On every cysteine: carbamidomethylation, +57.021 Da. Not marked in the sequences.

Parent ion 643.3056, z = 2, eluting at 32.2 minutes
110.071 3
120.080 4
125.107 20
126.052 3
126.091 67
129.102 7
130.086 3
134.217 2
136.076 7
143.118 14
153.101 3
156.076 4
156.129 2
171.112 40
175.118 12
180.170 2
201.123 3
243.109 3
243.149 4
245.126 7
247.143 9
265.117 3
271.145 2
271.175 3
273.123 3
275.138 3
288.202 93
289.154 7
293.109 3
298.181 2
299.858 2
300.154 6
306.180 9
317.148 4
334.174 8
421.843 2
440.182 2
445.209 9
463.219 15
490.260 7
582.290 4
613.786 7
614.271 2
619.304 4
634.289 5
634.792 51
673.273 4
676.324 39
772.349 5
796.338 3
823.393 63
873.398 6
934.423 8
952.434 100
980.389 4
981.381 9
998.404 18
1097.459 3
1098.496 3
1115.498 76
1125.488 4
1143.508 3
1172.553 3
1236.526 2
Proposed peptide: [Acetyl]-KYEFGESDLR
Confidence: high
Molecular formula: C57H84N14O20 | Precursor error: -1.5 ppm | Share of listed intensity explained: 72% | Protein match: Cytoplasmic dynein 1 heavy chain 1 (DYNC1H1, Q14204) | Protein positions: 4204-4213 | Precursor neutral mass: 1284.597 Da
Explained peaks: y1 +R = 175.12, y2 +L = 288.20, y4 +SD = 490.26, y5 +E = 619.30, y6 +G = 676.32, y7 +F = 823.39, y8 +E = 952.43, y9 +Y = 1115.50, b1 +[Acetyl]-K = 171.11, b2 +Y = 334.17, b3 +E = 463.22, b8 = 998.40, y2-NH3 = 271.18, y8-H2O = 934.42, b2-NH3 = 317.15, b3-H2O = 445.21, b8-H2O = 980.39, b8-NH3 = 981.38, a1 = 143.12, a2 = 306.18, p-NH3^2+ = 634.79, internal YEF = 440.18, F immonium = 120.08, Y immonium = 136.08

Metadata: Sample origin: Homo sapiens. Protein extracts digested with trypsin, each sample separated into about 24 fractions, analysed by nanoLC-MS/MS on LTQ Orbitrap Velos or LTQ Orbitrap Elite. Proteolytic enzyme: trypsin. Fragmentation used: HCD.